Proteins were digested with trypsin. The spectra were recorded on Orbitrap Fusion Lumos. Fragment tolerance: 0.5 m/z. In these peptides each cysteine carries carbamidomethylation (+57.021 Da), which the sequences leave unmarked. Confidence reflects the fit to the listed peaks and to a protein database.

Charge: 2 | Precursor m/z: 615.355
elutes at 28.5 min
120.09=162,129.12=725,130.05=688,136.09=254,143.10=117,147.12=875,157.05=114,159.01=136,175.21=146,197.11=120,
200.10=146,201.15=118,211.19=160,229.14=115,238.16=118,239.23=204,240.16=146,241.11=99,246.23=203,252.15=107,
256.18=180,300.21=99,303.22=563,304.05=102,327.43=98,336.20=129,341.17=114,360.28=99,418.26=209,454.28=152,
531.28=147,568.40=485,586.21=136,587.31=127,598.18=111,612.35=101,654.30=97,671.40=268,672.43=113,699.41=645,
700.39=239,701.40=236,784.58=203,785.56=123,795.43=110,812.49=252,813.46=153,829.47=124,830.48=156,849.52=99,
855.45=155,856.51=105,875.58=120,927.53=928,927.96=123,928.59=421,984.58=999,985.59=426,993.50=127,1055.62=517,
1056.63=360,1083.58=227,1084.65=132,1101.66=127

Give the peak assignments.
147.12	y1 +K
246.23	y2 +V
303.22	y3 +G
418.26	y4 +D
531.28	y5 +L
875.58	y8 +VNM
256.18	b2 +VR
454.28	b4 +VV
568.40	b5 +N
699.41	b6 +M
812.49	b7 +L
927.53	b8 +D
984.58	b9 +G
1083.58	b10 +V
129.12	y1-H2O
229.14	y2-NH3
238.16	b2-H2O
239.23	b2-NH3
795.43	b7-NH3
671.40	a6
700.39	b6 iso1
813.46	b7 iso1
985.59	b9 iso1
1084.65	b10 iso1

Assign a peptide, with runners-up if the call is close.
1. VRVVNMLDGVK | confident

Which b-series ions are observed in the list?
b2, b4, b5, b6, b7, b8, b9 and b10.